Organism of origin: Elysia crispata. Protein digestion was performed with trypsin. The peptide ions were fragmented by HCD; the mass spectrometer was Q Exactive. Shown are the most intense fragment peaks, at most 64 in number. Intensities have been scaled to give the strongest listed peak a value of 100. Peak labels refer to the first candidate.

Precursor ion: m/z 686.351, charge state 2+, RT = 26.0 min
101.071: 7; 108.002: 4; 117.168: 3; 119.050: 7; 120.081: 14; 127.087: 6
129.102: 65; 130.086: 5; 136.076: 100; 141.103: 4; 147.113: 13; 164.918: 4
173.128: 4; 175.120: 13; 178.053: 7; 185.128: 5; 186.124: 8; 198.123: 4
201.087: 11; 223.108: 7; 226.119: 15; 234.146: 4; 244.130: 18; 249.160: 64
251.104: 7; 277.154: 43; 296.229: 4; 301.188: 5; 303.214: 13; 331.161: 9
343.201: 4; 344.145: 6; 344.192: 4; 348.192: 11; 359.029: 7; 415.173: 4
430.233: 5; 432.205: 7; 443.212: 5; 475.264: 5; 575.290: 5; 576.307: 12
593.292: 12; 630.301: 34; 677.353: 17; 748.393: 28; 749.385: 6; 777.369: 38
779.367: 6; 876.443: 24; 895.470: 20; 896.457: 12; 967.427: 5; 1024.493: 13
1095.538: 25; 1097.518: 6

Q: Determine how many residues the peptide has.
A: 12 residues.

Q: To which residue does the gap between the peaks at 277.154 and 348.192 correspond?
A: The observed gap, 71.038, agrees with the residue mass of alanine (A), 71.037.

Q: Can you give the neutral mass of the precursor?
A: The calculation (m/z − 1.00728) × 2 returns 1370.687 Da.

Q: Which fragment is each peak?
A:
147.113 y1
303.214 y2
576.307 y5
677.353 y6
748.393 y7
895.470 y8
1024.493 y9
1095.538 y10
277.154 b2
348.192 b3
129.102 y1-H2O
130.086 y1-NH3
249.160 a2
185.128 int. LA
201.087 int. AE
331.161 int. ATGT
120.081 imm(F)
136.076 imm(Y)

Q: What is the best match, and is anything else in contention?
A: YLAEFATGTDRK 99%

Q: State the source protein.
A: 14-3-3 protein epsilon (RRG08_027226, A0AAE1DMM1), residues 131 to 142.

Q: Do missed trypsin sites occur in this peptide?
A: Total missed: 1 (after R11).

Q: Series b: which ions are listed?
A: b2 and b3.